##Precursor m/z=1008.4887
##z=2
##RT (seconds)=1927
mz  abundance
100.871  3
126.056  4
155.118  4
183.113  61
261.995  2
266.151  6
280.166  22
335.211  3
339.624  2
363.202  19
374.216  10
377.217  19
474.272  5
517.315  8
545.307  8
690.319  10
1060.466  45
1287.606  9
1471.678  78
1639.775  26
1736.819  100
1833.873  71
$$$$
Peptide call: (+26)-VGPPPAPSGGLPGTDNSDQAR
Match probability: 0.40
Lower-ranked matches: -
Observed mass: 2014.963 Da
Ion assignments: y18 1736.819, y15 1471.678, y19 1833.873, b2 183.113, y10 1060.466, y17 1639.775, b3 280.166, int(PPPA) 363.202, b4 377.217, y6 690.319, y3 374.216, y13 1287.606, b6 545.307, a6 517.315, int(PPA) 266.151, b5 474.272, a2 155.118

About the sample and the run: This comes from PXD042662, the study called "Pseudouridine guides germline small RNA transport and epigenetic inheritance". The origin of the sample is Arabidopsis thaliana. Experimental condition: extract: anti-GFP immunoprecipitation. Proteins were subjected to digestion with trypsin. Note that the instrument was Orbitrap Exploris 480.